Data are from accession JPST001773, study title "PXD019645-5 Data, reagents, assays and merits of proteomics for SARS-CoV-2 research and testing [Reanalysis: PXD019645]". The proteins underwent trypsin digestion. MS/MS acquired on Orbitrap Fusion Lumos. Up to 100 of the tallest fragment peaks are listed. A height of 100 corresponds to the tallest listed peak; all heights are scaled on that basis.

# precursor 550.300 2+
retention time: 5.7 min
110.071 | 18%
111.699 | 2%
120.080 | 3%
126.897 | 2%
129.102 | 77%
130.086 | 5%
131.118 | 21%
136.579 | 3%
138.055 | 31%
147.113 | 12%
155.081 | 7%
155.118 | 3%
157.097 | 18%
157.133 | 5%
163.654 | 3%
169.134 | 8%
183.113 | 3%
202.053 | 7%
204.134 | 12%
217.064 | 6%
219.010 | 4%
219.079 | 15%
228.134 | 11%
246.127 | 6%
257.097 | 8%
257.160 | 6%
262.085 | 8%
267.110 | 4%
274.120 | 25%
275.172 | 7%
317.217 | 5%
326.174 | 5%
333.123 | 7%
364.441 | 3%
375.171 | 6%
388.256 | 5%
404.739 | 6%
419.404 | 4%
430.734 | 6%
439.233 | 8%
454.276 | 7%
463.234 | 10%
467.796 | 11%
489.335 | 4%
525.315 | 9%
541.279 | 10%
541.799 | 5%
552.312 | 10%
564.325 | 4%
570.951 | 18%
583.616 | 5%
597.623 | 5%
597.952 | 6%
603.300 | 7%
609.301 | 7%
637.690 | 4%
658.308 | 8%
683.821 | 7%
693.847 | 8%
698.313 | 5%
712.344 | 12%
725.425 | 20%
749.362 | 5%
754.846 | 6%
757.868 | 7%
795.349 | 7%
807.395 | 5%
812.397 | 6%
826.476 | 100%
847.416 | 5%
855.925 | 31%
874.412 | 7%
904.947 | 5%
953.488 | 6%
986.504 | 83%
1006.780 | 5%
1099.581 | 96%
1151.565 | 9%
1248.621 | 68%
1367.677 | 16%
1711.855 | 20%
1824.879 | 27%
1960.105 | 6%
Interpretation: IC[Carbamidomethyl]TSLHIQK (prob. 99%)
Formula: C47H82N14O14S
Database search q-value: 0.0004
Neutral mass: 1098.585 Da
Peak identities: 826.476 [y7] | 986.504 [y8] | 129.102 [y1-H2O] | 274.120 [b2] | 725.425 [y6] | 110.071 [immonium H] | 712.344 [b6] | 147.113 [y1] | 525.315 [y4] | 439.233 [int TSLH] | 275.172 [y2] | 404.739 [y7-H2O^2] | 375.171 [b3] | 953.488 [b8] | 257.160 [y2-H2O] | 246.127 [a2] | 130.086 [y1-NH3] | 388.256 [y3]